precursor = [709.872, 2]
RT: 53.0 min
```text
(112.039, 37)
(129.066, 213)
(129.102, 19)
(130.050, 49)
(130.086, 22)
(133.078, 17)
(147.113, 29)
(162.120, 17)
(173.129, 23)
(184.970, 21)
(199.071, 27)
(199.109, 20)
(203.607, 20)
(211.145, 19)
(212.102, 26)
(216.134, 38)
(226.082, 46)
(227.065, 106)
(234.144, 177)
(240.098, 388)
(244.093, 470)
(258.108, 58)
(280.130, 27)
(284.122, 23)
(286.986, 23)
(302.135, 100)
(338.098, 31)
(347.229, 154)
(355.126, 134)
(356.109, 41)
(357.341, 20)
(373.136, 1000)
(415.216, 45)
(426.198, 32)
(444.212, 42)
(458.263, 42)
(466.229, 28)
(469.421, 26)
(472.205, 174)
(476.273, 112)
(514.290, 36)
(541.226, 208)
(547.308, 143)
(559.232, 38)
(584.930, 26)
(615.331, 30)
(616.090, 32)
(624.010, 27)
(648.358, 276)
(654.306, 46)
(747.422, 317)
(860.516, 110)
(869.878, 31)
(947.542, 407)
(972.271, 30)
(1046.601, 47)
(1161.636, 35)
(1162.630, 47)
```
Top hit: (+43.01)-SQNVSLVTAELSK 90%
Chemical formula: C59H103N17O23
Theoretical neutral mass: 1417.7413 Da
Cleavages seen: 10 of 12
Species: Homo sapiens
Order not fixed by the main ion series: S1-N3
Interpreted peaks: 129.102 y1-H2O | 130.086 y1-NH3 | 147.113 y1 | 216.134 y2-H2O | 234.144 y2 | 284.122 internal TAE-H2O | 302.135 internal TAE | 347.229 y3 | 415.216 internal TAEL | 458.263 y4-H2O | 476.273 y4 | 547.308 y5 | 648.358 y6 | 747.422 y7 | 860.516 y8 | 947.542 y9 | 1046.601 y10

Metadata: The sample material stems from Homo sapiens. Fragmented using HCD.